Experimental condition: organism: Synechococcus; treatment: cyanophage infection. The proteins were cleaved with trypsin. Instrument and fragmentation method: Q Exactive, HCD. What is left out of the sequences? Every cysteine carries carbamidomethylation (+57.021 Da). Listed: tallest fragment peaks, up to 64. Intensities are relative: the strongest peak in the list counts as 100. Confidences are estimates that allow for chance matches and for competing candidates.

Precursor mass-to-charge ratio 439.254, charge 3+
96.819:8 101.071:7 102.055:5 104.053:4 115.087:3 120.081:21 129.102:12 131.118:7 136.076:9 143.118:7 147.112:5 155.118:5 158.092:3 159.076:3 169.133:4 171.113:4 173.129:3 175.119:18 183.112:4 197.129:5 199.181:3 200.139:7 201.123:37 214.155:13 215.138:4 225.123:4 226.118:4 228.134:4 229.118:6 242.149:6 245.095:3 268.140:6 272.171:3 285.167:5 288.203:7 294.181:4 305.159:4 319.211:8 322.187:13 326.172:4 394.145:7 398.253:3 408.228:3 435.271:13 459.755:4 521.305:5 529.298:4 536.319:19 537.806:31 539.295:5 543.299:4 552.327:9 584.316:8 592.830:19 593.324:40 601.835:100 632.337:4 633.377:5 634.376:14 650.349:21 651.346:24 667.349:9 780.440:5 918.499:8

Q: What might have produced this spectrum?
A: IQRPGLDTLFR (very strong)

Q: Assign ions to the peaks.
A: 101.071 is Imm-Q | 120.081 is Imm-F | 143.118 is internal-GL-CO | 158.092 is y1-NH3 | 171.113 is internal-GL | 175.119 is y1 | 197.129 is internal-TL-H2O | 201.123 is internal-LD-CO | 214.155 is a2 | 215.138 is internal-TL | 225.123 is b2-NH3 | 229.118 is internal-LD | 242.149 is b2 | 285.167 is internal-QR | 305.159 is y2-NH3 | 322.187 is y2 | 326.172 is y5^2+ | 398.253 is b3 | 435.271 is y3 | 459.755 is y8^2+ | 529.298 is y9-NH3^2+ | 536.319 is y4 | 537.806 is y9^2+ | 552.327 is b5 | 592.830 is y10-H2O^2+ | 593.324 is y10-NH3^2+ | 601.835 is y10^2+ | 651.346 is y5 | 780.440 is b7 | 918.499 is y8

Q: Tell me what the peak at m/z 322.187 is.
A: That peak, m/z 322.187, is y2: the last 2 residues (FR), charge 1+.